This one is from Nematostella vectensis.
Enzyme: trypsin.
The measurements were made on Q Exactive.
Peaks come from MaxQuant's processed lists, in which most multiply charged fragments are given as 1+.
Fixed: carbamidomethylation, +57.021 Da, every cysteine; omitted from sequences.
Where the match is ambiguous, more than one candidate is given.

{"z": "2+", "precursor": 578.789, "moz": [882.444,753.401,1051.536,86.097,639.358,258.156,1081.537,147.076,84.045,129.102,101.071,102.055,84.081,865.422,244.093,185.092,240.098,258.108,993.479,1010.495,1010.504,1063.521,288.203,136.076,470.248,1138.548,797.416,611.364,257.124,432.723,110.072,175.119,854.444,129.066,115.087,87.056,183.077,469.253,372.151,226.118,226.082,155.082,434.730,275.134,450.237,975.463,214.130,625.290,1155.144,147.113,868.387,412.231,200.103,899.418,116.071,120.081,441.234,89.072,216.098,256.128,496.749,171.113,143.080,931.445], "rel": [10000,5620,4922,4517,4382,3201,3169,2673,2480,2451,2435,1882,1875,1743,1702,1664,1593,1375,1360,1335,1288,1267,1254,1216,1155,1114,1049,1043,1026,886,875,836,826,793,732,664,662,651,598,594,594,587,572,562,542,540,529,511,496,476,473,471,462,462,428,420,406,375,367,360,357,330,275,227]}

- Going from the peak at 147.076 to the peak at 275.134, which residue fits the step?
  Delta = 128.058; match: glutamine (Q) (residue mass 128.059).

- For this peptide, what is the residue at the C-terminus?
  G, glycine.

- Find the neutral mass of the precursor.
  The value is 1155.563 Da, the product of (m/z − 1.00728) and 2.

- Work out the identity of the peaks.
    84.045 immonium E-H2O
  86.097 immonium L/I
  87.056 immonium N
  101.071 immonium Q
  102.055 immonium E
  129.066 y2-H2O
  147.076 y2
  155.082 int(PG)
  171.113 int(GL)
  200.103 int(QA)
  216.098 int(NE-CO)
  226.082 int(NE-H2O)
  244.093 int(NE)
  256.128 int(TPG)
  257.124 y3-H2O
  258.108 y3-NH3
  258.156 b2
  275.134 y3
  372.151 int(NEQ)
  412.231 b4
  432.723 b9-H2O^2
  469.253 b5
  496.749 b10-H2O^2
  611.364 a7
  639.358 b7
  753.401 b8
  854.444 a9
  865.422 b9-NH3
  882.444 b9
  899.418 y10
  993.479 b10-NH3
  1010.504 b10
  1063.521 b11-H2O
  1081.537 b11

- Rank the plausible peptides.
  RTPGGGLNEQAG
Confidence in the match: confident, 99%
Close rivals: none found

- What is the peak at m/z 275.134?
  mz=275.134; ion=y3; description=the last 3 residues (QAG), charge 1+

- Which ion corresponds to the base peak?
  The signal at m/z 882.444 corresponds to b9, namely the first 9 residues (RTPGGGLNE), charge 1+.

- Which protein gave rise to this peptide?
  protein disulfide-isomerase (NEMVEDRAFT_v1g239368, A7RMG9), residues 252 to 263.

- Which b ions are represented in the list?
  b2, b4, b5, b7, b8, b9, b10 and b11.